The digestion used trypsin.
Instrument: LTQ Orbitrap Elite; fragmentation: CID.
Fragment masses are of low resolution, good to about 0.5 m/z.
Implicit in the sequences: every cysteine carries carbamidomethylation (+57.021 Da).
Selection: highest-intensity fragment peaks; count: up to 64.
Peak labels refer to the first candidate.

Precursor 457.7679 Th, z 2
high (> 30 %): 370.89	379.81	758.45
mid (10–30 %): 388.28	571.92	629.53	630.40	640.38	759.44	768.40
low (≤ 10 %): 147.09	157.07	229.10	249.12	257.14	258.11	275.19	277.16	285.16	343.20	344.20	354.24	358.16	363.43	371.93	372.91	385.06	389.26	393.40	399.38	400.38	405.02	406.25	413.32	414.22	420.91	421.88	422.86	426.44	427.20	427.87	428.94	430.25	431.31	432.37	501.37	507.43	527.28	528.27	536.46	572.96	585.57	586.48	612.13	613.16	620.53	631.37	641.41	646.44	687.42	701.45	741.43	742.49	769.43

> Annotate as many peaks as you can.
147.09 = y1, 275.19 = y2, 388.28 = y3, 501.37 = y4, 630.40 = y5, 758.45 = y6, 379.81 = y6++, 157.07 = b2, 285.16 = b3, 414.22 = b4, 527.28 = b5, 640.38 = b6, 768.40 = b7, 258.11 = y2-NH3, 741.43 = y6-NH3, 370.89 = y6-H2O++, 389.26 = y3 isotope, 528.27 = b5 isotope, 631.37 = y5 isotope, 641.41 = b6 isotope, 742.49 = y6-NH3 isotope, 759.44 = y6 isotope, 769.43 = b7 isotope

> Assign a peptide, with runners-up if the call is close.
{"GVQEILQK": "very high, 99%"}